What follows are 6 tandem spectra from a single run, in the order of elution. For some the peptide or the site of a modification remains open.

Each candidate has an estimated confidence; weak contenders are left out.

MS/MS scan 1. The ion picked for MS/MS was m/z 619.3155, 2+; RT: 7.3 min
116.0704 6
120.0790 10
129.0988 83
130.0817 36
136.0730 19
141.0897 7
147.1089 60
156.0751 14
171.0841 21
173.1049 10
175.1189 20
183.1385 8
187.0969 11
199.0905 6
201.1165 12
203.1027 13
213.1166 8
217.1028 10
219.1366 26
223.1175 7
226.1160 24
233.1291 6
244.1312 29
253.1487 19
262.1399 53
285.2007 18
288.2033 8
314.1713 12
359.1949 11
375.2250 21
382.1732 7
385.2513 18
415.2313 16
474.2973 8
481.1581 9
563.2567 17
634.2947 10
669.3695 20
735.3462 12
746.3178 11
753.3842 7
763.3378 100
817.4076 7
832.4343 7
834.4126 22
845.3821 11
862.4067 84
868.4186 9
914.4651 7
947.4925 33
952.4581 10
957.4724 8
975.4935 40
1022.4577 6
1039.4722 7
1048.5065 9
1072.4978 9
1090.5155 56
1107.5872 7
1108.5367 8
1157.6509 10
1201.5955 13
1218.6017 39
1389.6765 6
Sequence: QRYDAEVLDK picked at isotope +1
Estimated probability: 99%
Formula: C53H85N15O19
Theoretical neutral mass: 1235.6146 Da
Precursor neutral mass: 1236.616 Da (M+1 peak)
Order not fixed by the main ion series: Q1-R2, Y3-D4
Explained peaks: 136.0730 = Y immonium, 244.1312 = y2-H2O, 262.1399 = y2, 375.2250 = y3, 382.1732 = b6++, 474.2973 = y4, 563.2567 = b4, 634.2947 = b5, 735.3462 = a6, 746.3178 = b6-NH3, 763.3378 = b6, 834.4126 = a7, 845.3821 = b7-NH3, 862.4067 = b7, 947.4925 = a8, 952.4581 = y8, 957.4724 = b8-H2O, 975.4935 = b8, 1072.4978 = b9-H2O, 1090.5155 = b9

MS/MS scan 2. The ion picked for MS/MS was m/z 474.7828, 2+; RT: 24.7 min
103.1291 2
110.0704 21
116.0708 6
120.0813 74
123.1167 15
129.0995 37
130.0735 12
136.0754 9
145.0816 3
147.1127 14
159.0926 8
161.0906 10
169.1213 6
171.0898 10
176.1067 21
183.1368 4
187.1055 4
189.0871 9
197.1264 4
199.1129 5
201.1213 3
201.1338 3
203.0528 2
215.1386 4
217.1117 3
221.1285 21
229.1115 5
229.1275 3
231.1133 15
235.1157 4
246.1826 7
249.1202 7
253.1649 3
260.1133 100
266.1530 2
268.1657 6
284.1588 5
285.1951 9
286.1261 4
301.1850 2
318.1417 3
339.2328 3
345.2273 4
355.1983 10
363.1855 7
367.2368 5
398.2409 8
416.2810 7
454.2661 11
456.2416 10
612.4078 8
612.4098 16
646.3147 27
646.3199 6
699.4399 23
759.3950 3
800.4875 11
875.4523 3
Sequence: FTSPVAVVK picked at isotope +1
Estimated probability: 99%
Formula: C45H74N10O12
Theoretical neutral mass: 946.5488 Da
Precursor neutral mass: 947.551 Da (M+1 peak)
Order not fixed by the main ion series: P4-V7
Explained peaks: 120.0813 = F immonium, 147.1127 = y1, 221.1285 = a2, 231.1133 = b2-H2O, 246.1826 = y2, 249.1202 = b2, 268.1657 = int. PVA, 284.1588 = int. SPV, 318.1417 = b3-H2O, 355.1983 = int. SPVA, 367.2368 = int. PVAV, 612.4078 = y6, 699.4399 = y7, 800.4875 = y8

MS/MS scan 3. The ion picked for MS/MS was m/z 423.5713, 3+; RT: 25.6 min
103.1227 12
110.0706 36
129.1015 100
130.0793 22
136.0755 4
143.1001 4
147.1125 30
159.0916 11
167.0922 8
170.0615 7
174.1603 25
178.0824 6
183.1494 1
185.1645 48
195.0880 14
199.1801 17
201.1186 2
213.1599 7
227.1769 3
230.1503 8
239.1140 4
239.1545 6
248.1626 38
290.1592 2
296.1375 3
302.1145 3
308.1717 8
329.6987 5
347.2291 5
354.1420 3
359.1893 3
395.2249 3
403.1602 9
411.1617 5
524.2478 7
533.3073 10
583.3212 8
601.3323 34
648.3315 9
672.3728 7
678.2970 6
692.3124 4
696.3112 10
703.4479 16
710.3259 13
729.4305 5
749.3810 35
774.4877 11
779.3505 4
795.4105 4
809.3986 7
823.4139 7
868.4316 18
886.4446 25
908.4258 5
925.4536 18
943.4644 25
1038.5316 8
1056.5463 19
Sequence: VLLGHTDWVTK
Estimated probability: 99%
Formula: C59H93N15O16
Theoretical neutral mass: 1267.6925 Da
Error: -0.3 ppm
Precursor neutral mass: 1267.692 Da
Order not fixed by the main ion series: V1-L2
Explained peaks: 110.0706 = H immonium, 129.1015 = y1-H2O, 147.1125 = y1, 159.0916 = W immonium, 167.0922 = int. GH-CO, 185.1645 = a2, 195.0880 = int. GH, 199.1801 = int. LL-CO, 213.1599 = b2, 227.1769 = int. LL, 230.1503 = y2-H2O, 239.1140 = int. HT, 248.1626 = y2, 296.1375 = int. GHT, 302.1145 = int. DW, 308.1717 = int. LGH, 347.2291 = y3, 354.1420 = int. HTD, 403.1602 = int. TDW, 411.1617 = int. GHTD, 533.3073 = y4, 648.3315 = y5, 749.3810 = y6, 868.4316 = y7-H2O, 886.4446 = y7, 925.4536 = y8-H2O, 943.4644 = y8, 1038.5316 = y9-H2O, 1056.5463 = y9

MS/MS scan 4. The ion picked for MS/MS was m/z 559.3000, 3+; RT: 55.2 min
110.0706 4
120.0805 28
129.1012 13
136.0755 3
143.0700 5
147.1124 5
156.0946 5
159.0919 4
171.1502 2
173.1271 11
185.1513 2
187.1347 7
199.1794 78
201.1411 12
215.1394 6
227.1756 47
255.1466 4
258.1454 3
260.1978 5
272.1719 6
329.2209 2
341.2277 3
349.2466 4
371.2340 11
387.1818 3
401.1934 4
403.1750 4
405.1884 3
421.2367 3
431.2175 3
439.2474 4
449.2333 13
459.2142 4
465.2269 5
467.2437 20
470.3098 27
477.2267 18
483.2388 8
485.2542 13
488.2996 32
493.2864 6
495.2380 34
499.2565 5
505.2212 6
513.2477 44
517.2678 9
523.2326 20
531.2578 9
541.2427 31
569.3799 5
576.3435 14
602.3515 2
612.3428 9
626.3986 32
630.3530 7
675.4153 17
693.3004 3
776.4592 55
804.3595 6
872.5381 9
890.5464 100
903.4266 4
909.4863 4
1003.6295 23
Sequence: SLGVGM(ox)AGDVFGVVVPR
Estimated probability: 95%
Formula: C74H122N20O22S
Theoretical neutral mass: 1674.8763 Da
Error: +1.1 ppm
Precursor neutral mass: 1674.878 Da
Order not fixed by the main ion series: S1-G3, V4-D9, P16-R17
Explained peaks: 120.0805 = F immonium, 173.1271 = a2, 255.1466 = y2-NH3, 258.1454 = b3, 272.1719 = y2, 470.3098 = y4, 569.3799 = y5, 626.3986 = y6, 804.3595 = b9, 872.5381 = y8, 903.4266 = b10

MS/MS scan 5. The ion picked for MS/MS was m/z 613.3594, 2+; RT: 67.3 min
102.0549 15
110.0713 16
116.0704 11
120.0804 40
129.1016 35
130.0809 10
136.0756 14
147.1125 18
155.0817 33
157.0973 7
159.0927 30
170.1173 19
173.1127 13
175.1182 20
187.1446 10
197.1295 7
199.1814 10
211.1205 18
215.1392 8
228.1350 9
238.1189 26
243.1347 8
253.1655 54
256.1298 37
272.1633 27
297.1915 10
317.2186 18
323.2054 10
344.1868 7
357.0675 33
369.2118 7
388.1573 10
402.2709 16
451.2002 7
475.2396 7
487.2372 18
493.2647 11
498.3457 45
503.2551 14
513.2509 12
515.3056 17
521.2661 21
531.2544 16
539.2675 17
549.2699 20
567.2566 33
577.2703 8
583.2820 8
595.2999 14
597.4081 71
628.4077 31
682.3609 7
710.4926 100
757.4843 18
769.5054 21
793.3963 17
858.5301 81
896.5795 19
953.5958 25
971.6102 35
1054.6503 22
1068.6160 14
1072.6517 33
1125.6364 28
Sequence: VGDGWLVLLPR picked at isotope +1
Estimated probability: 99%
Formula: C58H93N15O14
Theoretical neutral mass: 1223.7026 Da
Precursor neutral mass: 1224.704 Da (M+1 peak)
Order not fixed by the main ion series: L8-P10
Explained peaks: 129.1016 = a2, 157.0973 = b2, 159.0927 = W immonium, 175.1182 = y1, 498.3457 = y4, 597.4081 = y5, 710.4926 = y6, 896.5795 = y7, 953.5958 = y8, 1068.6160 = y9, 1125.6364 = y10

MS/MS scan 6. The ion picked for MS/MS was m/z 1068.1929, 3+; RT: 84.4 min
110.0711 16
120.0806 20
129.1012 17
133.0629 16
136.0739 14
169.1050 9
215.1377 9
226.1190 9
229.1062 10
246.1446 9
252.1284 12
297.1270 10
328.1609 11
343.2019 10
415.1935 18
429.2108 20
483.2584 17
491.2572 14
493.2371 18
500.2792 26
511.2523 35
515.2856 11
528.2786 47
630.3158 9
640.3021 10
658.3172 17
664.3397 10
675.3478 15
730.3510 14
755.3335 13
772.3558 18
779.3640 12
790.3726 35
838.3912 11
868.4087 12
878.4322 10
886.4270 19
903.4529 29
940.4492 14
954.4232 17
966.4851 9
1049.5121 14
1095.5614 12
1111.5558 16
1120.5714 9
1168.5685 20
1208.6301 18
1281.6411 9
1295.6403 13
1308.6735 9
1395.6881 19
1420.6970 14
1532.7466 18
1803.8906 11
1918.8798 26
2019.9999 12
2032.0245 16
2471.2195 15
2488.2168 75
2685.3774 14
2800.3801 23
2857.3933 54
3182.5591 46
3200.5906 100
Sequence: DKVGPNTPSDAVSQSIAHNLVEFFENEVR picked at isotope +3
Estimated probability: 65%
Close rivals: DKVGPN(deam)TPSDAVSQSIAHNLVEFFENEVR picked at isotope +2 [15%]; DKVGPNTPSDAVSQ(deam)SIAHNLVEFFENEVR picked at isotope +2 [10%]
Precursor neutral mass: 3201.557 Da (M+3 peak)
Explained peaks for the leading candidate: 110.0711 = H immonium, 120.0806 = F immonium, 226.1190 = b2-H2O, 343.2019 = b3, 790.3726 = b16-NH3++, 878.4322 = b9-H2O, 940.4492 = y7, 966.4851 = y16++, 1168.5685 = y9, 1281.6411 = y10, 1395.6881 = y11, 1420.6970 = y26-NH3++, 1532.7466 = y12, 1803.8906 = y15, 2032.0245 = b20, 2471.2195 = y22-NH3, 2488.2168 = y22, 2800.3801 = y25, 2857.3933 = y26

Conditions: The digest was prepared with trypsin.